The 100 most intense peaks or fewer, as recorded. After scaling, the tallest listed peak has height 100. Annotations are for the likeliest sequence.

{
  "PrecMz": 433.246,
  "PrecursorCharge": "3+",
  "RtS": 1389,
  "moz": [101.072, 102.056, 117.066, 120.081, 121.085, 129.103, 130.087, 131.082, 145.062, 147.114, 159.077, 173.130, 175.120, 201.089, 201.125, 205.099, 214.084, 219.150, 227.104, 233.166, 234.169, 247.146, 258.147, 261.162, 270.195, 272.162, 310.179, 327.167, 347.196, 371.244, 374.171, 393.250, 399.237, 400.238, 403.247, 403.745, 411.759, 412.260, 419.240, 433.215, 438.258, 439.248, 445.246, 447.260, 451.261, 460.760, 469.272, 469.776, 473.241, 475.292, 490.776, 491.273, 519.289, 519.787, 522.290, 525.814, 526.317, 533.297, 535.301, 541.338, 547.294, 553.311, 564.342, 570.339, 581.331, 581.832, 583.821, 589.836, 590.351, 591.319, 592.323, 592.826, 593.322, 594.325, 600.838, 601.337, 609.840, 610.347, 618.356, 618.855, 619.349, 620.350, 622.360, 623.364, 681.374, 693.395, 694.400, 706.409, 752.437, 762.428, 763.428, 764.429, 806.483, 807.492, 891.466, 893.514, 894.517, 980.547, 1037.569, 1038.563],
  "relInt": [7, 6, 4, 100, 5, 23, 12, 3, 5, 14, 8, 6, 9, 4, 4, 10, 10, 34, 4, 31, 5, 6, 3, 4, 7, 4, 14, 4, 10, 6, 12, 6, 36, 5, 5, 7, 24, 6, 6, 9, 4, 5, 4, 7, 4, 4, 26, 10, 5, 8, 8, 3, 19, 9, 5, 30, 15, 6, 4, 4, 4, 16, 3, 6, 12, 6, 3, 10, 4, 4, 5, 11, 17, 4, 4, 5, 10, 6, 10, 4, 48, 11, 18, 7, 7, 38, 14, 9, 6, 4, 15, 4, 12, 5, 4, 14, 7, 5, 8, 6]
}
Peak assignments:
147.114  y1
347.196  y3
475.292  y4
622.360  y5
693.395  y6
806.483  y7
403.745  y7^2
893.514  y8
447.260  y8^2
980.547  y9
490.776  y9^2
1037.569  y10
519.289  y10^2
592.826  y11^2
261.162  b2
129.103  y1-18
130.087  y1-17
258.147  y2-18
438.258  y8-18^2
583.821  y11-18^2
233.166  a2
272.162  int(SLA)
102.056  immonium E
120.081  immonium F
121.085  immonium F+i
234.169  a2+i
491.273  y9^2+i
519.787  y10^2+i
623.364  y5+i
694.400  y6+i
807.492  y7+i
894.517  y8+i
1038.563  y10+i
Interpretation: LFGSSLAFKAEK
P(correct): 99%
Modified residues: none
Chemical formula: C61H96N14O17
Calculated mass: 1296.7078 Da
Intensity explained: 41%
From protein: CRISPR-associated protein Csh2 (DEACI_0126, A0A8S0XCT7)
Protein positions: 110-121
Species: Acididesulfobacillus acetoxydans
Measured neutral mass: 1296.716 Da
Order taken from the database: A10-E11

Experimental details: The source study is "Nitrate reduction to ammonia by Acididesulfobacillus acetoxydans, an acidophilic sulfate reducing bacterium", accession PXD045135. Sample species: Acididesulfobacillus acetoxydans. Conditions of this sample: strain: DSM 29876; material: cells; medium: anoxic basal medium with glycerol and yeast extract; time: mid-exponential phase; treatment: nitrate as electron acceptor (20 mM nitrate). Protein digestion was performed with trypsin. Acquired on Orbitrap Exploris 480 with HCD.